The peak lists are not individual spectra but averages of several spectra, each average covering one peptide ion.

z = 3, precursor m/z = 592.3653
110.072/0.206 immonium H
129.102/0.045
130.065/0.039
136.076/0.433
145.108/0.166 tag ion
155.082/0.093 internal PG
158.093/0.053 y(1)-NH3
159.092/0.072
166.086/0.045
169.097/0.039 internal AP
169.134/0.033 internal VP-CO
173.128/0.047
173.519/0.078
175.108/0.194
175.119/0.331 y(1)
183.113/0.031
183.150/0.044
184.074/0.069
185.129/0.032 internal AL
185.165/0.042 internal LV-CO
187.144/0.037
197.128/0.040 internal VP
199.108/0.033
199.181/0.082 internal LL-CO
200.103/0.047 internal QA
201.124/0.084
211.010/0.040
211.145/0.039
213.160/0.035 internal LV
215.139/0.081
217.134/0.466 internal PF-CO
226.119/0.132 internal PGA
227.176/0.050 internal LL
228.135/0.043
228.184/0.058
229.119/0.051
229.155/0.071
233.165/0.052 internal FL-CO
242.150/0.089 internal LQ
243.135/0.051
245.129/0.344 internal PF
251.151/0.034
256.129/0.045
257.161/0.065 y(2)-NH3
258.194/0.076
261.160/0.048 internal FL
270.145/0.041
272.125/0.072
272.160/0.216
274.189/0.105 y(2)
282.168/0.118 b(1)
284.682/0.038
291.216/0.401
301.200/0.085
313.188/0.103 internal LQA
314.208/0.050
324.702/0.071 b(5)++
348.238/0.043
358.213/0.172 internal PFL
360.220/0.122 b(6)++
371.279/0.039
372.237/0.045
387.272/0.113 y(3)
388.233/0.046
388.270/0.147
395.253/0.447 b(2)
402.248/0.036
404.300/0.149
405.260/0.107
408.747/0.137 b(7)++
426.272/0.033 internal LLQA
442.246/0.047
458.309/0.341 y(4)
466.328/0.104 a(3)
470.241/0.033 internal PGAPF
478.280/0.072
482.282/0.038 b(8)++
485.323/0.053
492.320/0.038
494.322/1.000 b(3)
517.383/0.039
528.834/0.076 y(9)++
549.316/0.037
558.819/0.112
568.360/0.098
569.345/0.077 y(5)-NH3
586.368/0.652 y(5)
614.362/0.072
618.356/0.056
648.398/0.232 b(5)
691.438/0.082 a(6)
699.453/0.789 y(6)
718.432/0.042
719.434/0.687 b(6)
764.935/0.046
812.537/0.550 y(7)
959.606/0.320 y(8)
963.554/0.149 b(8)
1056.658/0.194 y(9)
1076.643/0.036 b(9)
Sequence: (+144.10)-HLVPGAPFLLQALVR, 99%
Modified residues: an iTRAQ 4-plex tag on the N-terminus; Chemical formula: C82[13C]3H139N22[15N]O18; Explained intensity: 69%; Cleavages seen: 13 of 14; Residues whose order the peaks leave open: P4-G5

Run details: The material is from Plasmodium falciparum. Acquired with HCD fragmentation.